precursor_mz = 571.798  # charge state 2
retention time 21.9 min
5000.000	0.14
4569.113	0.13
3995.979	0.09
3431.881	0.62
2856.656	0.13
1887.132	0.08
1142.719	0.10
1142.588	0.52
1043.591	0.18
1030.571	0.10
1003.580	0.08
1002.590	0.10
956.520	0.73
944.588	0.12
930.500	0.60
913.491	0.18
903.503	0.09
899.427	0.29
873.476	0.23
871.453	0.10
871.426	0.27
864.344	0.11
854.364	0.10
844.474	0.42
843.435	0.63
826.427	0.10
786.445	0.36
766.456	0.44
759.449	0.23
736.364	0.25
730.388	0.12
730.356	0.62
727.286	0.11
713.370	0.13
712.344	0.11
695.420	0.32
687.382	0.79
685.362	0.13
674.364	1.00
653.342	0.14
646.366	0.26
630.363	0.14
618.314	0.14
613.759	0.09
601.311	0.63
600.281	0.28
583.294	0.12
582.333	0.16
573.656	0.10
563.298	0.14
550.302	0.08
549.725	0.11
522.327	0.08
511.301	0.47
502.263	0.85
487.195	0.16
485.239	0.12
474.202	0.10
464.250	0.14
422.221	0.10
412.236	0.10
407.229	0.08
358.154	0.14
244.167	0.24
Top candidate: GELIEHGYPK
Conf.: likely, 65%
Competing matches: GELLEHGYPK, long shot, 35%
Measured neutral mass: 1141.581 Da
Peak identities (best match):
y_8: 956.520
y_5: 601.311
y_7: 843.435
y_6: 730.356
precursor: 1142.588
b_8: 899.427
a_8: 871.426
b_7: 736.364
y_2: 244.167
internal EHGY: 487.195
y_4: 464.250
internal HGY: 358.154
y_6-H2O: 712.344
y_7++: 422.221
y_3: 407.229

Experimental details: Material from Adineta vaga was analysed. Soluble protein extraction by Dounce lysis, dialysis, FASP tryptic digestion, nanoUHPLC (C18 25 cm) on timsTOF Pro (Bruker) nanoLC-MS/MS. Experimental condition: material: whole animal soluble protein extract. Digestion enzyme: trypsin. Analysis was carried out on timsTOF Pro.